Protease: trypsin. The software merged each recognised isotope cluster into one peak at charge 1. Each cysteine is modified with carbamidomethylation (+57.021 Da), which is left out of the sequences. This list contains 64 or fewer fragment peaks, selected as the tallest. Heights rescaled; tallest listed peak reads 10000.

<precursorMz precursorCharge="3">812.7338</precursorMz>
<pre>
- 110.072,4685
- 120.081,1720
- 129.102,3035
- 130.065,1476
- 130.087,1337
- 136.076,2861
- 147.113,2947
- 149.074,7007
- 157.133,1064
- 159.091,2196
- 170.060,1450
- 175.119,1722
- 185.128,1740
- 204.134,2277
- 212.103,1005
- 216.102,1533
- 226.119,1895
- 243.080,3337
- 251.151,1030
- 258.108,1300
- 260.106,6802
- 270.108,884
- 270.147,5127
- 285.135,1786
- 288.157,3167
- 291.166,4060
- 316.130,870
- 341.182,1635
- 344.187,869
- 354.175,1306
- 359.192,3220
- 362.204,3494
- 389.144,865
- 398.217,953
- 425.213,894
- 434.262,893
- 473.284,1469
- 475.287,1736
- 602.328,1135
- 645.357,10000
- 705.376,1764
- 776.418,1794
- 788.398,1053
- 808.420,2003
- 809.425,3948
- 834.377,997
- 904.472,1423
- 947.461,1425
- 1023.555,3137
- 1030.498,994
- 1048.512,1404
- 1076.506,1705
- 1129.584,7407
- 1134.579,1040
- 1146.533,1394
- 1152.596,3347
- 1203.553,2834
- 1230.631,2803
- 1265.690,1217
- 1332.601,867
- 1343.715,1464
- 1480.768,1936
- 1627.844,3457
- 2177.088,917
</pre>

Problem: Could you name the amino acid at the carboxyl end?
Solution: Lysine, K.

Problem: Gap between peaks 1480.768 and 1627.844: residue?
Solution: Gap of 147.076 observed, consistent with residue mass 147.068 for phenylalanine (F).

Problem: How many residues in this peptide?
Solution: Its length is 22 residues.

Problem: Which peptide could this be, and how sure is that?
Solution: MQEGTYVFHLTPQQATEIASGK (99%)

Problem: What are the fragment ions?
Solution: [(147.113, "y1 +K"), (204.134, "y2 +G"), (291.166, "y3 +S"), (362.204, "y4 +A"), (475.287, "y5 +I"), (705.376, "y7 +TE"), (776.418, "y8 +A"), (904.472, "y9 +Q"), (1129.584, "y11 +PQ"), (1230.631, "y12 +T"), (1343.715, "y13 +L"), (1480.768, "y14 +H"), (1627.844, "y15 +F"), (2177.088, "y20"), (260.106, "b2 +MQ"), (129.102, "y1-H2O"), (130.087, "y1-NH3"), (243.080, "b2-NH3"), (157.133, "internal IA-CO"), (185.128, "internal IA"), (226.119, "internal PQ"), (251.151, "internal HL"), (258.108, "internal QE"), (285.135, "internal FH"), (354.175, "internal PQQ"), (398.217, "internal FHL"), (425.213, "internal PQQA"), (110.072, "imm. H"), (120.081, "imm. F"), (136.076, "imm. Y")]

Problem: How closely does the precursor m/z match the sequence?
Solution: That is an error of +0.2 ppm, since the calculated m/z is 812.7336.

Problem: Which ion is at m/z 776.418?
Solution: At m/z 776.418 the ion is y8, which denotes the last 8 residues (ATEIASGK), charge 1+.

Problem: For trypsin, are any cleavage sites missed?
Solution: Count: 0.

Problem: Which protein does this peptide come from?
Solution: SFRICE_010831 (SFRICE_010831, A0A2H1V8U8, Spodoptera frugiperda), residues 246 to 267 (shared; other genes: 1).